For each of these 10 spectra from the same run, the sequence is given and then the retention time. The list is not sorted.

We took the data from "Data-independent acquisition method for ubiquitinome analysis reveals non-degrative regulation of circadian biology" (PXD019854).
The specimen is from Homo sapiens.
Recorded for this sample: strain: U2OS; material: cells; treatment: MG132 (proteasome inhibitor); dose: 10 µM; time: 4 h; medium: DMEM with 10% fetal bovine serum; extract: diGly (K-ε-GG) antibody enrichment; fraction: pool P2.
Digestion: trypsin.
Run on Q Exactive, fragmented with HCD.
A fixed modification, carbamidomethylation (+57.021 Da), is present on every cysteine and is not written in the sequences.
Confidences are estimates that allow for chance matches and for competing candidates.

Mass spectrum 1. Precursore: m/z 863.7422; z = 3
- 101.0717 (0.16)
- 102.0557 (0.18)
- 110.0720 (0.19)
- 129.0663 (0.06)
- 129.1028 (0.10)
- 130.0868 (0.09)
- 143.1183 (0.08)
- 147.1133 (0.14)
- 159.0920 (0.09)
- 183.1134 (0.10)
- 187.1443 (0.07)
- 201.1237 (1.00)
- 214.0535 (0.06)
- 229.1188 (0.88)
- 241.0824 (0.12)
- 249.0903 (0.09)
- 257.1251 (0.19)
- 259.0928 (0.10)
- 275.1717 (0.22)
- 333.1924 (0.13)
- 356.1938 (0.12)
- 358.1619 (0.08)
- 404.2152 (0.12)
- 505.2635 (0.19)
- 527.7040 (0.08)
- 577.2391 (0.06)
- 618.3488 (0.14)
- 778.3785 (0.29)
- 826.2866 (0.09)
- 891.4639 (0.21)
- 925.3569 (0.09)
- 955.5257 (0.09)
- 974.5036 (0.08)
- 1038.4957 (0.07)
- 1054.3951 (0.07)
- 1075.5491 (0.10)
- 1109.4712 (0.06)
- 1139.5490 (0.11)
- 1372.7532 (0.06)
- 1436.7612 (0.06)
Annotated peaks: 101.0717 = int GA-CO | 102.0557 = Imm-E | 110.0720 = Imm-H | 129.0663 = int GA | 129.1028 = y1-H2O | 130.0868 = y1-NH3 | 147.1133 = y1 | 201.1237 = a2 | 229.1188 = b2 | 241.0824 = int EE-H2O | 249.0903 = int TM[Oxidation] | 259.0928 = int EE | 275.1717 = y3 | 358.1619 = b3 | 404.2152 = y4 | 505.2635 = y5 | 527.7040 = b9 2+ | 577.2391 = b10 2+ | 618.3488 = y6 | 778.3785 = y7 | 891.4639 = y8 | 974.5036 = y9-CH4SO | 1038.4957 = y9 | 1054.3951 = b9 | 1075.5491 = y10-CH4SO | 1139.5490 = y10 | 1372.7532 = y13-CH4SO | 1436.7612 = y13
First choice: VEEEDDAEHVLALTM[Oxidation]LCLTEGAK (secure, 99%)
RT (min): 84.2

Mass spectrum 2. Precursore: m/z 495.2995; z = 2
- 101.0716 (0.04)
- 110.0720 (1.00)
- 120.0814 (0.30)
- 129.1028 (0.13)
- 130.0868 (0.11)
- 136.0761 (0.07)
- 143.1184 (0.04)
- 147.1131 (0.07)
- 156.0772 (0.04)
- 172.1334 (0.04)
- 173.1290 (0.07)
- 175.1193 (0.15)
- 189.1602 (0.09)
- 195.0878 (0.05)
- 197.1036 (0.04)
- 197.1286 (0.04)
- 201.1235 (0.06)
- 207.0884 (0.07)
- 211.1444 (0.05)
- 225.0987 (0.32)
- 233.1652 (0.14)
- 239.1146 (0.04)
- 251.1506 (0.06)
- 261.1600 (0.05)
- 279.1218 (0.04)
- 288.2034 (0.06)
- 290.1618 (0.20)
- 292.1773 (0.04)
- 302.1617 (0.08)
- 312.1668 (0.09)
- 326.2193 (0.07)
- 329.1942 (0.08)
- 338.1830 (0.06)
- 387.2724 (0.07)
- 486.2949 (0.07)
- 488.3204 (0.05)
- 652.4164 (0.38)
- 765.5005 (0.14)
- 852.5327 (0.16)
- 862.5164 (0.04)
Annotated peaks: 110.0720 = Imm-H | 173.1290 = int SL-CO | 175.1193 = y1 | 197.1036 = a2 | 201.1235 = int SL | 207.0884 = b2-H2O | 211.1444 = int LP | 225.0987 = b2 | 312.1668 = y3-NH3 | 329.1942 = y3 | 338.1830 = b3 | 486.2949 = prec-H2O 2+ | 652.4164 = y6 | 765.5005 = y7 | 852.5327 = y8
First choice: HSLPLLPGR (secure, 99%)
RT (min): 54.8

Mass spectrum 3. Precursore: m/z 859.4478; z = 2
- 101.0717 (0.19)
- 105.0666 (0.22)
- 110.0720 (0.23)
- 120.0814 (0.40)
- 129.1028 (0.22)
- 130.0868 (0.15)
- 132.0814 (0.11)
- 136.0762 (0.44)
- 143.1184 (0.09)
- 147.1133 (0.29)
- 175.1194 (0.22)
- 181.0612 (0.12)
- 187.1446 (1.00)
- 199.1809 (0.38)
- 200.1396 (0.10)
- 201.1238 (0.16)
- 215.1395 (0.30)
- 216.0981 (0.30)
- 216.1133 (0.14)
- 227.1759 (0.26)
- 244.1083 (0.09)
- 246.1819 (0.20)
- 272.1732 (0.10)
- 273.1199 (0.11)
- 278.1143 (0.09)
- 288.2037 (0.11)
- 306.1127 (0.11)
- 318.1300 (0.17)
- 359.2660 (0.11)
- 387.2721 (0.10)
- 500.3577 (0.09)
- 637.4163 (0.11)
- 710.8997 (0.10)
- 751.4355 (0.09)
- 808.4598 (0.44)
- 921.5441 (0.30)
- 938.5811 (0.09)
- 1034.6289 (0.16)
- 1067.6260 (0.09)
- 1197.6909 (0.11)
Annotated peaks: 101.0717 = Imm-Q | 120.0814 = Imm-F | 129.1028 = y1-H2O | 130.0868 = y1-NH3 | 136.0762 = Imm-Y | 147.1133 = y1 | 216.0981 = b2 | 246.1819 = y2 | 273.1199 = b3 | 306.1127 = int GTM[Oxidation] | 359.2660 = y3 | 751.4355 = y7 | 808.4598 = y8 | 921.5441 = y9 | 1034.6289 = y10 | 1197.6909 = y11
First choice: SQGTM[Oxidation]YLLGSGTFIVK (secure, 99%)
RT (min): 78.5

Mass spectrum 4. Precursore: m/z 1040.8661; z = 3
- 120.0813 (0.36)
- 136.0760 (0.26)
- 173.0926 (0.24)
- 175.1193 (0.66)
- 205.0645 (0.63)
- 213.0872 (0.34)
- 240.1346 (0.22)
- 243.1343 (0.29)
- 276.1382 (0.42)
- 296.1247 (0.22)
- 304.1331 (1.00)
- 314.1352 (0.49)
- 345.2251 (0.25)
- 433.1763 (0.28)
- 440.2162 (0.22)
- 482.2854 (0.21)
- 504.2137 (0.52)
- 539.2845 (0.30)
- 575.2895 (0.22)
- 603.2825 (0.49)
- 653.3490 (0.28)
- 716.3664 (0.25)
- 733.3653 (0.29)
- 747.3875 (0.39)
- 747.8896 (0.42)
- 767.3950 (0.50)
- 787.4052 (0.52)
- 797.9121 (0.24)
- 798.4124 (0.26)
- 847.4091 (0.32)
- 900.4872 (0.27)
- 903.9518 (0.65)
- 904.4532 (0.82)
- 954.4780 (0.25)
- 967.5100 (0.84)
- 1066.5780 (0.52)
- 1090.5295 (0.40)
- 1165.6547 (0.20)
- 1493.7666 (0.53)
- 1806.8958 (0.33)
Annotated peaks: 173.0926 = int AT | 175.1193 = y1 | 205.0645 = b2 | 213.0872 = int PD | 240.1346 = b3-CH4SO | 243.1343 = int LE | 276.1382 = a3 | 296.1247 = int TPD-H2O | 304.1331 = b3 | 314.1352 = int TPD | 345.2251 = y3 | 433.1763 = b4 | 440.2162 = b5-CH4SO | 482.2854 = y4 | 504.2137 = b5 | 539.2845 = b6-CH4SO | 575.2895 = a6 | 603.2825 = b6 | 653.3490 = y6 | 716.3664 = b7 | 747.3875 = y14 2+ | 747.8896 = y14 2+ iso1 | 767.3950 = y7 | 787.4052 = b8 | 797.9121 = y15 2+ | 798.4124 = y15 2+ iso1 | 900.4872 = b9 | 903.9518 = y17 2+ | 904.4532 = y17 2+ iso1 | 954.4780 = y18 2+ | 967.5100 = y9 | 1066.5780 = y10 | 1165.6547 = y11 | 1493.7666 = y14 | 1806.8958 = y17
First choice: M[Oxidation]GVEAVIALLEATPDTPACVVSLNGNHAVR (secure, 99%)
RT (min): 99.6

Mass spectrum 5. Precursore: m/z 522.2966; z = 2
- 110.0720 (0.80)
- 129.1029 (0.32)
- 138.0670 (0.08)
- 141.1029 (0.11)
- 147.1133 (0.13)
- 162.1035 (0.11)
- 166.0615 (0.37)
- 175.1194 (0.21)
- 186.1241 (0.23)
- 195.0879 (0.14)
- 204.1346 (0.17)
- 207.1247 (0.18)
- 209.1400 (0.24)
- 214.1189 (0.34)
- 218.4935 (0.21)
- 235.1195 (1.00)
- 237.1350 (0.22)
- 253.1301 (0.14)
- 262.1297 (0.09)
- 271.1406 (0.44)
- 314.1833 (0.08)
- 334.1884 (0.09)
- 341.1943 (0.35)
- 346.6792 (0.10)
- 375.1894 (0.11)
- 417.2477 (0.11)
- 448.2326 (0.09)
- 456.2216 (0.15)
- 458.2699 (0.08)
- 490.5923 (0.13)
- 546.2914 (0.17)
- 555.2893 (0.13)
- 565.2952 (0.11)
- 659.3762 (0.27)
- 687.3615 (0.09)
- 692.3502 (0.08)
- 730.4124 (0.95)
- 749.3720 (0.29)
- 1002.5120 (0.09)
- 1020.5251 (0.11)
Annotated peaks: 175.1194 = y1 | 314.1833 = b2 | 417.2477 = y3 | 546.2914 = y4 | 659.3762 = y5 | 730.4124 = y6
First choice: AK[GG]ALELER (secure, 99%)
RT (min): 26.3

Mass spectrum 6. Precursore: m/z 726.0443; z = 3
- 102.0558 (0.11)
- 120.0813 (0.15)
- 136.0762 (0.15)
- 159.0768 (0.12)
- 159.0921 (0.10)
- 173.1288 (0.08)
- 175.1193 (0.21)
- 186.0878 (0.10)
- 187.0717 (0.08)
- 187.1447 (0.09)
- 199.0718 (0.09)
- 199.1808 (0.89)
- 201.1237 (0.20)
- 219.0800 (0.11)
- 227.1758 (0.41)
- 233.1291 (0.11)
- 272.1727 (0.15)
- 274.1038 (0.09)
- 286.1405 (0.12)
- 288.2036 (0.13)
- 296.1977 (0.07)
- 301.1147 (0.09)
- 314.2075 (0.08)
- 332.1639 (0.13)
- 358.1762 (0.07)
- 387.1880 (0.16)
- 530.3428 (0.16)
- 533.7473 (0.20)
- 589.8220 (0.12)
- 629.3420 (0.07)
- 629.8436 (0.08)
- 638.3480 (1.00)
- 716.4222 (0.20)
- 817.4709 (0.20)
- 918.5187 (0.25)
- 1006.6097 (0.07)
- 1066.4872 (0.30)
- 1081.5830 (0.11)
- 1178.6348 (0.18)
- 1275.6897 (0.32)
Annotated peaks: 102.0558 = Imm-E | 136.0762 = Imm-Y | 159.0768 = int SA | 159.0921 = Imm-W | 173.1288 = int LS-CO | 175.1193 = y1 | 186.0878 = int GQ | 187.0717 = int AD | 199.1808 = a2 | 201.1237 = int LS | 227.1758 = b2 | 274.1038 = int SAD | 288.2036 = y2 | 296.1977 = b3-H2O | 301.1147 = int DGQ | 314.2075 = b3 | 358.1762 = int PPY | 387.1880 = int LSAD | 530.3428 = y3 | 589.8220 = y8 2+ | 629.3420 = y9-H2O 2+ | 629.8436 = y9-H2O 2+ iso1 | 638.3480 = y9 2+ | 716.4222 = y4 | 817.4709 = y5 | 918.5187 = y6 | 1081.5830 = y7 | 1178.6348 = y8 | 1275.6897 = y9
First choice: LLSADGQSEPPYTTWK[GG]IR (probable, 90%)
RT (min): 70.9

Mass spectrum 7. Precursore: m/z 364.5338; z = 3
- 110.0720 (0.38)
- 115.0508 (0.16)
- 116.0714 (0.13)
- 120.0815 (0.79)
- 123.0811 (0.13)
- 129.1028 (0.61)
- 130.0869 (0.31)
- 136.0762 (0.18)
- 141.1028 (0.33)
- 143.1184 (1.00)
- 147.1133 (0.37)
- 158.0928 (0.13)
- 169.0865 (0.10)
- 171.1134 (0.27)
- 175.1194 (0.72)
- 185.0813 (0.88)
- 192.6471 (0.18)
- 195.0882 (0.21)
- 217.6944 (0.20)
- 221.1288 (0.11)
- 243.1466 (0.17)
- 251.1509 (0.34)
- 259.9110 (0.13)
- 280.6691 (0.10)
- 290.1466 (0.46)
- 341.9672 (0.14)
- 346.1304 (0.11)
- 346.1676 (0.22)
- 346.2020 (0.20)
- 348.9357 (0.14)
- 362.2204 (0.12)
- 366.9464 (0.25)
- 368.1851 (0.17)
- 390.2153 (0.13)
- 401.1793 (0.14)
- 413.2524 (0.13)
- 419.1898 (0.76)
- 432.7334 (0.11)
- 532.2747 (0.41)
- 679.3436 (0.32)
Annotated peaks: 120.0815 = Imm-F | 143.1184 = a2 | 158.0928 = y1-NH3 | 171.1134 = b2 | 175.1194 = y1 | 290.1466 = y2 | 362.2204 = int K[GG]F-CO | 390.2153 = int K[GG]F | 401.1793 = y3-H2O | 413.2524 = b3 | 419.1898 = y3 | 532.2747 = y4 | 679.3436 = y5
First choice: AVK[GG]FIEDR (secure, 99%)
RT (min): 33.6

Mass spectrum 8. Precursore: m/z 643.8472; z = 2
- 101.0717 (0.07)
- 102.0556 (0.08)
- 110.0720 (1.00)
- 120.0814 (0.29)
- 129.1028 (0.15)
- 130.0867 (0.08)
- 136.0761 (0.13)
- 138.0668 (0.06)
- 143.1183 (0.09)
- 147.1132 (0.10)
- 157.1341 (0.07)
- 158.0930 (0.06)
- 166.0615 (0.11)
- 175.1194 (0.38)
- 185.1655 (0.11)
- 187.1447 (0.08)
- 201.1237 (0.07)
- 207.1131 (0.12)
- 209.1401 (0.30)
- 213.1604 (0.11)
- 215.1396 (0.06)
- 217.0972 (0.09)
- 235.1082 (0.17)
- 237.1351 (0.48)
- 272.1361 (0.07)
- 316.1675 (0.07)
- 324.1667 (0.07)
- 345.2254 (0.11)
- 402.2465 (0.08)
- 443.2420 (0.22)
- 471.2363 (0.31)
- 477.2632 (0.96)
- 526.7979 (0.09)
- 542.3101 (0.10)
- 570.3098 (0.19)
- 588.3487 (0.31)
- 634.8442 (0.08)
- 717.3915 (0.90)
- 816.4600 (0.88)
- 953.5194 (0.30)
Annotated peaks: 102.0556 = Imm-E | 110.0720 = Imm-H | 120.0814 = Imm-F | 158.0930 = y1-NH3 | 175.1194 = y1 | 185.1655 = int VL-CO | 207.1131 = a2 | 209.1401 = int VH-CO | 213.1604 = int VL | 217.0972 = b2-H2O | 235.1082 = b2 | 237.1351 = int VH | 272.1361 = y2-NH3 | 316.1675 = b3-H2O | 324.1667 = int SVH | 402.2465 = y3 | 443.2420 = a4 | 471.2363 = b4 | 477.2632 = y8 2+ | 526.7979 = y9 2+ | 542.3101 = a5 | 570.3098 = b5 | 588.3487 = y5 | 634.8442 = prec-H2O 2+ | 717.3915 = y6 | 816.4600 = y7 | 953.5194 = y8
First choice: FSVHVESVLNR (secure, 99%)
RT (min): 63.3

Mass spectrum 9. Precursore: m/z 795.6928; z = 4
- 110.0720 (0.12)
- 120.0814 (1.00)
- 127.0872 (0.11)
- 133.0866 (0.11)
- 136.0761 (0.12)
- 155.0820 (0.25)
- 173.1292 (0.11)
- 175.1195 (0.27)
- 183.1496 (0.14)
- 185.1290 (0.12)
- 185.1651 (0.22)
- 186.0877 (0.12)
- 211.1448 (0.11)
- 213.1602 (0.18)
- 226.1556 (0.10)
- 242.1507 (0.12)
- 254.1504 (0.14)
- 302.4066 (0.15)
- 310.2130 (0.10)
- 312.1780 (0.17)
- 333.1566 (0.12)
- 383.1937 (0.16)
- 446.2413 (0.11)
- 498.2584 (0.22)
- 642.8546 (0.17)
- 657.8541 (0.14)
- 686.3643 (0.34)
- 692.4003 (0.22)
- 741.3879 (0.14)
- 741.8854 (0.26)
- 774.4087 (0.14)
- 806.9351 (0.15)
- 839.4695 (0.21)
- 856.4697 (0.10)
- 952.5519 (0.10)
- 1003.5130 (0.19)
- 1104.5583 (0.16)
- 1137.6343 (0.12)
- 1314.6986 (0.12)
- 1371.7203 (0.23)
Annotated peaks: 110.0720 = Imm-H | 120.0814 = Imm-F | 127.0872 = a2 | 136.0761 = Imm-Y | 155.0820 = b2 | 175.1195 = y1 | 183.1496 = int PL-CO | 185.1290 = int LA | 185.1651 = int LV-CO | 186.0877 = int AN | 211.1448 = int PL | 213.1602 = int LV | 226.1556 = a3 | 242.1507 = int LQ | 254.1504 = b3 | 310.2130 = int PLV | 312.1780 = y2 | 333.1566 = int ANF | 383.1937 = b4 | 446.2413 = int FLAN | 498.2584 = y3 | 657.8541 = y10 2+ | 686.3643 = y11 2+ | 692.4003 = b7 | 741.3879 = y12-H2O 2+ | 741.8854 = y12-NH3 2+ | 774.4087 = y5 | 806.9351 = y13 2+ | 839.4695 = b8 | 856.4697 = y14 2+ | 952.5519 = b9 | 1003.5130 = y7 | 1104.5583 = y8 | 1137.6343 = b11 | 1314.6986 = y10 | 1371.7203 = y11
First choice: GPVEPLVFLANFALVLQGPLTTQYLWHR (secure, 99%)
RT (min): 112.3

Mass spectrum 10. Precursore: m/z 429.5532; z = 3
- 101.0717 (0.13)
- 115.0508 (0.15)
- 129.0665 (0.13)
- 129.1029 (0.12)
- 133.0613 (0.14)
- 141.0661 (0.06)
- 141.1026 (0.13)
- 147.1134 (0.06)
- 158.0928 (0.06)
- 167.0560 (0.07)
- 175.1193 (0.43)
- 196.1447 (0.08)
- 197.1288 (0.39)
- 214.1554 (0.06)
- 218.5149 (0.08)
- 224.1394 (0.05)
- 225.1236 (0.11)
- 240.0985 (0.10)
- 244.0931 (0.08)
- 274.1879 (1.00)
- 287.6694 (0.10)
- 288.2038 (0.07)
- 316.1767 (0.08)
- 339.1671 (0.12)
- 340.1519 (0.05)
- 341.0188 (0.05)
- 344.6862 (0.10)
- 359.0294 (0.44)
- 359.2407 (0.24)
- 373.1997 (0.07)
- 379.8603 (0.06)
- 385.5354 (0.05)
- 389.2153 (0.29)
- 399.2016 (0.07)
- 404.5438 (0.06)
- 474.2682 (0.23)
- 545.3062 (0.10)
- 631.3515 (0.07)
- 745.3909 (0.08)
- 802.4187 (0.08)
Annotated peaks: 101.0717 = a1 | 158.0928 = y1-NH3 | 175.1193 = y1 | 214.1554 = a2 | 224.1394 = b2-H2O | 225.1236 = b2-NH3 | 244.0931 = int DQ | 274.1879 = y2 | 316.1767 = y4 2+ | 339.1671 = b3-H2O | 340.1519 = b3-NH3 | 373.1997 = y5 2+ | 389.2153 = y3 | 631.3515 = y4 | 745.3909 = y5 | 802.4187 = y6
First choice: QLDQGNK[GG]DVR (secure, 99%)
RT (min): 14.5